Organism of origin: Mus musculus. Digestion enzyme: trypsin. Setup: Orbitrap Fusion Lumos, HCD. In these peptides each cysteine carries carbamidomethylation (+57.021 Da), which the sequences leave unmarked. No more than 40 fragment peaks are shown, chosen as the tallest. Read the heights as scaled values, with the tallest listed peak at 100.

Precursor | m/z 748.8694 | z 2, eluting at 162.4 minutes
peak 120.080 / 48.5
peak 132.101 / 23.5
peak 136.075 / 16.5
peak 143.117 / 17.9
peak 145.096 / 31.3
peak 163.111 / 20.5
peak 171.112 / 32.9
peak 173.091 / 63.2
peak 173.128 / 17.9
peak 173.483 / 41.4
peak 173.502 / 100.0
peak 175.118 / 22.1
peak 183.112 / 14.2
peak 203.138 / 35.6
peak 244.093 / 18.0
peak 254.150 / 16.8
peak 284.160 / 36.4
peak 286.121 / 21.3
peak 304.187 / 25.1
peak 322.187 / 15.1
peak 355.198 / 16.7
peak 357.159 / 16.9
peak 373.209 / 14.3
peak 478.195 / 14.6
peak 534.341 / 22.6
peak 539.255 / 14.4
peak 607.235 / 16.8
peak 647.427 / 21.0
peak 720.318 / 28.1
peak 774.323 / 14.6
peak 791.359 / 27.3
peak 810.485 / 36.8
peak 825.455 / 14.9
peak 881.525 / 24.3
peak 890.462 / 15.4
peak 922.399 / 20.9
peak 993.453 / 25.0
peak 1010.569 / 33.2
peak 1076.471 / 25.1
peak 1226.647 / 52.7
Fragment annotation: 132.101: y1, 203.138: y2, 304.187: y3, 478.195: b4, 607.235: b5, 720.318: b6, 791.359: b7, 922.399: b8, 774.323: b7-NH3, 1076.471: b10-H2O, 373.209: int(ATVT), 120.080: imm. F
Assignment: FSNEEIAMATVTAL, confident, 99%
Modifications: none
Chemical formula: C65H105N15O23S
Calculated mass: 1495.7228 Da
Mass error: +0.9 ppm
Share of listed intensity explained: 27%
Backbone bonds with an ion: 8 of 13
Peptide ends: one end was not made by the enzyme